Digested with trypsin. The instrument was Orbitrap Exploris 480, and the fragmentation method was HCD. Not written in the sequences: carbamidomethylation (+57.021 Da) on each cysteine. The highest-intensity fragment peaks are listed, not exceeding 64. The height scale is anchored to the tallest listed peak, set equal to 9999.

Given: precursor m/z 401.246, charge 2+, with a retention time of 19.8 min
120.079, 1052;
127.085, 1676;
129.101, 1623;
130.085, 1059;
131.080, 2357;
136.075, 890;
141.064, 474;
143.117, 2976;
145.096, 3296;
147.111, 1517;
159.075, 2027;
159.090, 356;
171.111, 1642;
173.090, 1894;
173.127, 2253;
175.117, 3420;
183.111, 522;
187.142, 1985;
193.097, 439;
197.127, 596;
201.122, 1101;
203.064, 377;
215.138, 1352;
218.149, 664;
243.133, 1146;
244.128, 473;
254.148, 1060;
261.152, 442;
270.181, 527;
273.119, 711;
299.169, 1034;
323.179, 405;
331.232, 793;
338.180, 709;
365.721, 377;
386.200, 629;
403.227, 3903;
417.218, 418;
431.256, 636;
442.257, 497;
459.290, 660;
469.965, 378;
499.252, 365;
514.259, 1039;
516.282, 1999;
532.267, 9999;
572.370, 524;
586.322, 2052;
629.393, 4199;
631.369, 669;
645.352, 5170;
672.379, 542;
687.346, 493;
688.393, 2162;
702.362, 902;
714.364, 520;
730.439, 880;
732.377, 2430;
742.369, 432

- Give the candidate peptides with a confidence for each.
  ATGLQLAK (confidence 0.99)

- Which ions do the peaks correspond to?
  147.11	y1+
218.15	y2+
331.23	y3+
459.29	y4+
572.37	y5+
629.39	y6+
730.44	y7+
365.72	y7++
173.09	b2+
129.10	y1-H2O+
130.09	y1-NH3+
201.12	y2-NH3+
442.26	y4-NH3+
145.10	a2+
299.17	int GLQ

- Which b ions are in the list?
  b2.

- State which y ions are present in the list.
  y1, y2, y3, y4, y5, y6 and y7.

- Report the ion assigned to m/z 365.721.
  At m/z 365.721: y7++, corresponding to the last 7 residues (TGLQLAK), charge 2+.

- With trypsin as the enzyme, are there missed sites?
  No.